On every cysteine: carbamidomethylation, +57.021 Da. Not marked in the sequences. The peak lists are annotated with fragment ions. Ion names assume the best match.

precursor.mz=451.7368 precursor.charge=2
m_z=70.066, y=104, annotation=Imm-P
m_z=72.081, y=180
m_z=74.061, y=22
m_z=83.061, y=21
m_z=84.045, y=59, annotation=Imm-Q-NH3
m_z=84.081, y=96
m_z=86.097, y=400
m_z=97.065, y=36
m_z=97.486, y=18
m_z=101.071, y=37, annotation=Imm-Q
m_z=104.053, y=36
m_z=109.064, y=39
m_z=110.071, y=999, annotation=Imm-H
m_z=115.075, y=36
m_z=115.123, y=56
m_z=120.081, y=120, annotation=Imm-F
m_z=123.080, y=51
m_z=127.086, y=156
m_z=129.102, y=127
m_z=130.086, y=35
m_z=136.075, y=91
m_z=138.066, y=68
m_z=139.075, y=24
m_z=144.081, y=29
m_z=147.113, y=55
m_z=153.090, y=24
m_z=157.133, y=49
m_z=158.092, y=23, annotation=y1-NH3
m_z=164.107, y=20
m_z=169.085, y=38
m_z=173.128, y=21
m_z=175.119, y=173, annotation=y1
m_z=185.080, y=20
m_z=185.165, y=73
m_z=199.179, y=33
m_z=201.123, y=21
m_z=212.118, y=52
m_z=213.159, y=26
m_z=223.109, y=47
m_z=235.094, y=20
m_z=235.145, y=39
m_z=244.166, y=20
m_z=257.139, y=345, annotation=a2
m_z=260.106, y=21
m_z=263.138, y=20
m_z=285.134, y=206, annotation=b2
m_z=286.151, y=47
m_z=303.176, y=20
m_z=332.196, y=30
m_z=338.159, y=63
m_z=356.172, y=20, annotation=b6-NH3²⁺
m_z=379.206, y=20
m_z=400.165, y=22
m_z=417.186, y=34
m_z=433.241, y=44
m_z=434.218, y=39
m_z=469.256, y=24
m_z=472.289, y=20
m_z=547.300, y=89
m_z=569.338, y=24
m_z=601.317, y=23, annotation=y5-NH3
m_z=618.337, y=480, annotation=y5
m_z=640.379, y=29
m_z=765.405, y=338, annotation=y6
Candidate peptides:
1) HFQPFAR: likely, 80%
Precursor neutral mass: 901.459 Da

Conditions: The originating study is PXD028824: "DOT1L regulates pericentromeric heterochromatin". Species: Mus musculus. The sample: material: embryonic stem cells. Proteins were cut into peptides with trypsin. Acquisition instrument: Q Exactive Plus.